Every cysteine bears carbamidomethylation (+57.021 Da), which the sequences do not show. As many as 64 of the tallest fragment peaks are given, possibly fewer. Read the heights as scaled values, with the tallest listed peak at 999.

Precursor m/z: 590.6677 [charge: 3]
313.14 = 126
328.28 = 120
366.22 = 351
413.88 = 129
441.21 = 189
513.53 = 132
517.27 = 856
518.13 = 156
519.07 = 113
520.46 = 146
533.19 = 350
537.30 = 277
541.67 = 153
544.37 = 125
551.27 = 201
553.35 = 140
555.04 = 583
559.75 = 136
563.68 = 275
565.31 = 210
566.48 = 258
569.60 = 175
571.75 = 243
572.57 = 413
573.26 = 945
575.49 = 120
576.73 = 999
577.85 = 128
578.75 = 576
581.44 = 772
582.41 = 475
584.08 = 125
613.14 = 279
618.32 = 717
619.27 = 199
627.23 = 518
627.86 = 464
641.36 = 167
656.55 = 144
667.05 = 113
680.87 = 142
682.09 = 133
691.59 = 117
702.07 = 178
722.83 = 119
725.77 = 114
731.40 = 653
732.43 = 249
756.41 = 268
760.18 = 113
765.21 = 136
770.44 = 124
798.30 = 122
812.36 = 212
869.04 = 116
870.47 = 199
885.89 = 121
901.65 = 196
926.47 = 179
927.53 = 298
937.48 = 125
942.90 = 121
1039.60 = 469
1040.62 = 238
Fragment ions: 517.27 (y5); 618.32 (y6 +T); 731.40 (y7 +I); 366.22 (y7(2+)); 565.31 (y11(2+)); 441.21 (b4); 641.36 (b6 +AE); 756.41 (b7 +D); 926.47 (b9 +LG); 1039.60 (b10 +I); 520.46 (b10(2+)); 576.73 (b11(2+) +I); 627.23 (b12(2+) +T); 812.36 (b16(2+)); 328.28 (b3 or y3-17); 518.13 (y5 isotope); 619.27 (y6 isotope); 732.43 (y7 isotope); 1040.62 (b10 isotope)
Putative IDs:
  VDIIAEDLGIITGDVVK	0.85
  VDIIAEDLGLITGDVVK	0.15
Modified residues: none | Elemental formula: C79H136N18O27 | Theoretical neutral mass: 1768.9822 Da | Precursor mass error: -0.5 ppm | Backbone bonds with an ion: 8 of 16 | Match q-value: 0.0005

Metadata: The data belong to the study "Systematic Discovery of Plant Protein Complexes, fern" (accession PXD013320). Sample species: Ceratopteris richardii. Conditions of this sample: run type: fraction series; material: frond extract; extract: native extract, size exclusion chromatography. Proteins were cut into peptides with trypsin. Note that the instrument was Orbitrap Fusion. MS2 resolution: low (0.5 m/z tolerance).